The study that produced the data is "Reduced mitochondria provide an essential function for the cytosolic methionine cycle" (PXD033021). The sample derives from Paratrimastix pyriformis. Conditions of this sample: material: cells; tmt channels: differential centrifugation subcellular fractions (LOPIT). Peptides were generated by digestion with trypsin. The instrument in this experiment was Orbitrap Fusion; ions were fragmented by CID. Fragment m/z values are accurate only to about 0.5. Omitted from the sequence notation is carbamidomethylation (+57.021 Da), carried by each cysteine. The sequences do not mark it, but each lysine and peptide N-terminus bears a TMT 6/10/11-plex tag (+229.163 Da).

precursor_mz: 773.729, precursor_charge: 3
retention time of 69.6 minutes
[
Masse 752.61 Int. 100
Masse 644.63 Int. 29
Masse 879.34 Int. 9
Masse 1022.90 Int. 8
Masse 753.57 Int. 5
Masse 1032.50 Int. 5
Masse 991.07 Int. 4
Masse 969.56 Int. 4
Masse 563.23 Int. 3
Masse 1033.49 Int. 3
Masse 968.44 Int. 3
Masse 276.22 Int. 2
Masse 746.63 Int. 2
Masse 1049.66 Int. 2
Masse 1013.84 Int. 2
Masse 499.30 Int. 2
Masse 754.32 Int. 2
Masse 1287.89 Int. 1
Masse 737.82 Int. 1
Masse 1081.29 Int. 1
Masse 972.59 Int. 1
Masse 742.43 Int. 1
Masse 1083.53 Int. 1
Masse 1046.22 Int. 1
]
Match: M[+15.9949]GEPGWEPPKETTETR (prob. 60%); or something else (prob. 40%)
Labelled peaks:
* 276.22 = y2
* 1287.89 = y9
* 644.63 = y9^2
* 879.34 = y13^2
* 563.23 = b3
* 1032.50 = b7
* 1022.90 = b14^2
* 1033.49 = b7+i